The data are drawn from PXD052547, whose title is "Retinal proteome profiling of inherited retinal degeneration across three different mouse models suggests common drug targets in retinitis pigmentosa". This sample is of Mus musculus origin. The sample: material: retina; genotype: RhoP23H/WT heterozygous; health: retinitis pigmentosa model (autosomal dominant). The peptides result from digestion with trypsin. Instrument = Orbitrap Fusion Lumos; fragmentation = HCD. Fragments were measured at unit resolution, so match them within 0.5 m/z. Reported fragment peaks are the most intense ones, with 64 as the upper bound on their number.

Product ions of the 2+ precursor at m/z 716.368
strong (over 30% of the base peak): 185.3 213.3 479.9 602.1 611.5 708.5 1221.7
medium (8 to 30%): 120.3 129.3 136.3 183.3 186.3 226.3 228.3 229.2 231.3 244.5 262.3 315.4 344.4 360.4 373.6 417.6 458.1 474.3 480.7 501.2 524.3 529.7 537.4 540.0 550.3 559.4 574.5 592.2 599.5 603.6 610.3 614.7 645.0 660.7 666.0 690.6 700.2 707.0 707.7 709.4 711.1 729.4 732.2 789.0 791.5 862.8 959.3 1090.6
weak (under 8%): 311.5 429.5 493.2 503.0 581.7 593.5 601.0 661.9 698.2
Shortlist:
1. IVFNPEEWIER (0.95)
Chemical formula: C67H98N16O19
Calculated monoisotopic mass: 1430.7194 Da
Bond coverage: 5 of 10
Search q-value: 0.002
Source protein: Protein O-mannosyl-transferase TMEM260 (Tmem260, Q8BMD6)
Location: 548-558
Peak identities: immonium F at 120.3, a(2) at 185.3, b(2) at 213.3, b(3) at 360.4, y(3) at 417.6, b(4) at 474.3, y(7)^2 at 479.9, y(4) at 603.6, y(9)^2 at 610.3